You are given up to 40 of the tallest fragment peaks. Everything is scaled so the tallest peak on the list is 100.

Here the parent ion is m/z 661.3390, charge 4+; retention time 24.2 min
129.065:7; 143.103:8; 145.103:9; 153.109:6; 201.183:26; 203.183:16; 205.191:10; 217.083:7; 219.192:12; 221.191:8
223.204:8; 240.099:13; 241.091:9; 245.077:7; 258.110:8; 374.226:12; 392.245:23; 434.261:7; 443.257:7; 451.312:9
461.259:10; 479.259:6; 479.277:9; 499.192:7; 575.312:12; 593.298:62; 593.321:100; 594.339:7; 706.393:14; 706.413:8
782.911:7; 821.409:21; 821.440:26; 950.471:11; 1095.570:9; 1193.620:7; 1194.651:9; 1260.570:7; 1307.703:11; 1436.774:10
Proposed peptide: [iTRAQ8plex]-SSNIDEQQELVERDDEK[iTRAQ8plex]
Confidence in the match: 99%
Also possible: none
Modified residues: an iTRAQ 8-plex tag on the N-terminus and an iTRAQ 8-plex tag on K17
Molecular formula: C95[13C]14H180N30[15N]2O43
Share of listed intensity explained: 50%
Bonds covered: 11 of 16
Source protein: protein-tyrosine-phosphatase (PTPRC, A0ABI7W5B3)
Precursor neutral mass: 2641.327 Da
Peak assignments:
451.312 → y1
1095.570 → y6
1307.703 → y8
1436.774 → y9
782.911 → y10++
392.245 → b1
479.277 → b2
593.321 → b3
706.413 → b4
821.440 → b5
950.471 → b6
461.259 → b2-H2O
575.312 → b3-H2O
217.083 → DE-CO internal
240.099 → EQ-H2O internal
245.077 → DE internal
258.110 → EQ internal

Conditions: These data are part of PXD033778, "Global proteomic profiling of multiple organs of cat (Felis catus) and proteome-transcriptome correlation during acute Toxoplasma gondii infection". Sample: Felis catus. The sample: time: 7 days post-infection. Proteins were digested with trypsin. Instrument | TripleTOF 5600.